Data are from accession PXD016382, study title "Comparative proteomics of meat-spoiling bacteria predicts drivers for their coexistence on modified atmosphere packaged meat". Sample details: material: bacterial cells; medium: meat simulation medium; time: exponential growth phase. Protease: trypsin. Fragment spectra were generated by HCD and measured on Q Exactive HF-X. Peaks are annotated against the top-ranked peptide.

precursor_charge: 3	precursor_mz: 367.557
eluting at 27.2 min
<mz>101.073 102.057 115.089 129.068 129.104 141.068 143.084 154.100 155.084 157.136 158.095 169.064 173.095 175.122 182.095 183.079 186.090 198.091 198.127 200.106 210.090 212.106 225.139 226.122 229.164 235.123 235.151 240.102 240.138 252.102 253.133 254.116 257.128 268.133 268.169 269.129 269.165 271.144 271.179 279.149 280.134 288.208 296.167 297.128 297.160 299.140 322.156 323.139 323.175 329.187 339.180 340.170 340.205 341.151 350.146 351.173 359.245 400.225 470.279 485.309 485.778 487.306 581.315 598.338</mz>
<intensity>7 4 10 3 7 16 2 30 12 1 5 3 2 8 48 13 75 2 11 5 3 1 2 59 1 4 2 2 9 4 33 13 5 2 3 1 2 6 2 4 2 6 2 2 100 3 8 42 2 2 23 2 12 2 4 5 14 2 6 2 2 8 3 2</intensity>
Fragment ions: imm. Q at 101.073, imm. E at 102.057, y1-NH3 at 158.095, y1 at 175.122, y2-NH3 at 271.179, y2 at 288.208, y3 at 359.245, y4-NH3 at 470.279, y9-NH3^2+ at 485.778, y4 at 487.306, y5-H2O at 598.338
Best candidate: IKATAEQAIR - 0.90
Share of listed intensity explained: 9% | Measured neutral mass: 1099.649 Da